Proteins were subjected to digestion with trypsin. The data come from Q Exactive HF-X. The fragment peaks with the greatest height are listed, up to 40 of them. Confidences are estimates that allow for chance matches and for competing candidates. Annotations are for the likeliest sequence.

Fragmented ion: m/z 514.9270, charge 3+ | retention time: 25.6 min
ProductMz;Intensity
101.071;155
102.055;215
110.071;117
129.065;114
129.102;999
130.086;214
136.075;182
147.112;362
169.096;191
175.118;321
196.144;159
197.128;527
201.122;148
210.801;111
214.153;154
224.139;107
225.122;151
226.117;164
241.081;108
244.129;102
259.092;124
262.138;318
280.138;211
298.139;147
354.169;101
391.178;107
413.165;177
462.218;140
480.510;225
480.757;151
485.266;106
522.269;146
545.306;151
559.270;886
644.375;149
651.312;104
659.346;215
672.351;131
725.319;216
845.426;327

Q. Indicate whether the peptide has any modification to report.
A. No, there is none to report.

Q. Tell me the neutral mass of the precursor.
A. The m/z less the proton mass (1.00728), all multiplied by 3, is 1541.759 Da.

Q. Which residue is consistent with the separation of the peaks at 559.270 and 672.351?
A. A difference of 113.081 is observed; it matches leucine or isoleucine (L/I), residue mass 113.084.

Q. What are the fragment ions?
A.
mz,ion
147.112,y1
262.138,y2
391.178,y3
462.218,y4
559.270,y5
280.138,y5++
672.351,y6
522.269,y10++
651.312,y12++
129.102,y1-H2O
130.086,y1-NH3
244.129,y2-H2O
224.139,b2-H2O
225.122,b2-NH3
101.071,a1
214.153,a2
129.065,int AG
169.096,int PA
241.081,int EE-H2O
259.092,int EE
298.139,int PAE
413.165,int PAED
102.055,E immonium

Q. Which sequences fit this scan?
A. QLEEAGDKLPAEDK
Reliability: very strong

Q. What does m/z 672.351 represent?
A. The signal at m/z 672.351 is annotated y6: the last 6 residues (LPAEDK), charge 1+.

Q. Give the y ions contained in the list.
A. y1, y2, y3, y4, y5, y6, y10 and y12.

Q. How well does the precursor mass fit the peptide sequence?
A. The calculated m/z is 514.9264, so the error is +1.2 ppm.